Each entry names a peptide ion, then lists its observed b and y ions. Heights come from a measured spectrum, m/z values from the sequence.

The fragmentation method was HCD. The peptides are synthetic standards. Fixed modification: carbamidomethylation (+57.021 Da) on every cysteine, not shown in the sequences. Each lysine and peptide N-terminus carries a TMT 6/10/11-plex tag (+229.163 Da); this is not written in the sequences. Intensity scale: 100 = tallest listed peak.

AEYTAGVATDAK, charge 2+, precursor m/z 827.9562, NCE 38
301.207 23 b1
376.276 31 y1
430.250 57 b2
447.313 100 y2
562.340 13 y3
593.313 34 b3
663.387 16 y4
694.361 30 b4
734.425 23 y5
765.398 21 b5
822.419 38 b6
833.493 9 y6
890.514 20 y7
921.488 19 b7
961.552 14 y8
992.525 14 b8
1062.599 10 y9
1208.600 22 b10
1225.663 5 y10

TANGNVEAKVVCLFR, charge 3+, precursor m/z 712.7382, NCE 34
175.119 100 y1
331.218 43 b1
402.255 29 b2
516.298 14 b3
573.319 14 b4
595.302 14 y4
611.371 71 y8++
672.388 71 b9++
687.362 57 b5
694.370 29 y5
721.922 43 b10++
771.456 29 b11++
786.431 14 b6
793.439 14 y6
851.472 29 b12++
903.498 29 y14++
908.014 14 b13++
915.473 14 b7
981.548 43 b14++

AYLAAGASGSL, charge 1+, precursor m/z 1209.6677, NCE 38
219.134 1 y2
301.207 61 b1
464.271 100 b2
577.355 75 b3
648.392 62 b4
719.429 24 b5
776.450 26 b6
847.488 9 b7
934.520 4 b8
991.541 2 b9

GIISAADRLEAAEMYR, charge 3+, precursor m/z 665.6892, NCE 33
175.119 51 y1
287.192 7 b1
400.276 19 b2
469.223 23 y3
507.301 29 b8++
513.360 7 b3
569.787 66 y9++
628.364 30 b10++
669.302 8 y5
671.429 19 b5
699.401 20 b12++
740.340 27 y6
741.854 7 y13++
742.466 7 b6
763.922 100 b13++
798.396 15 y14++
829.443 44 b14++
857.493 33 b7
869.382 27 y7
910.974 18 b15++
982.466 27 y8